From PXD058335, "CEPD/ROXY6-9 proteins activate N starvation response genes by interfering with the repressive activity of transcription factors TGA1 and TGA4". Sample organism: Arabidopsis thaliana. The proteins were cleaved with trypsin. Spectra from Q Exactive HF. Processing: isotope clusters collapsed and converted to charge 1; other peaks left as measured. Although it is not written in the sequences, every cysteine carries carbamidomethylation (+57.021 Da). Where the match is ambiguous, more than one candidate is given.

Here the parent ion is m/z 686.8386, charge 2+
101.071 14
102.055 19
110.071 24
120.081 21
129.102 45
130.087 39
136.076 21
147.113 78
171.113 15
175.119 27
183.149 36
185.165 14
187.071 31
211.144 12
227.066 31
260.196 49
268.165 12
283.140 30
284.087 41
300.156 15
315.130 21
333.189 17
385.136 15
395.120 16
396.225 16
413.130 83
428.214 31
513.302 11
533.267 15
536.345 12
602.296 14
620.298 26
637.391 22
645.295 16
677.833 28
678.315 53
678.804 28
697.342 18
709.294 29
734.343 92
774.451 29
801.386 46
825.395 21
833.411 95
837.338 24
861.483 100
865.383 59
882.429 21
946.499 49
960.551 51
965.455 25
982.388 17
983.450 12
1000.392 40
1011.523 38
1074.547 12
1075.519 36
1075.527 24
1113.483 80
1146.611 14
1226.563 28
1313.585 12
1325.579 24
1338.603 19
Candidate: EN[Ammonia-loss]GEVSHTYIIK
Confidence: more likely than not, 75%
Competing matches: other (less likely, 25%)
Peak annotations: 102.055 a1+ | 110.071 imm(H) | 129.102 y1-H2O+ | 130.087 y1-NH3+ | 136.076 imm(Y) | 147.113 y1+ | 187.071 int GE | 227.066 b2+ | 260.196 y2+ | 284.087 b3+ | 385.136 a4+ | 395.120 b4-H2O+ | 413.130 b4+ | 536.345 y4+ | 637.391 y5+ | 677.833 prec-H2O++ | 774.451 y6+ | 837.338 b8+ | 861.483 y7+ | 960.551 y8+ | 982.388 b9-H2O+ | 1000.392 b9+ | 1113.483 b10+ | 1146.611 y10+ | 1226.563 b11+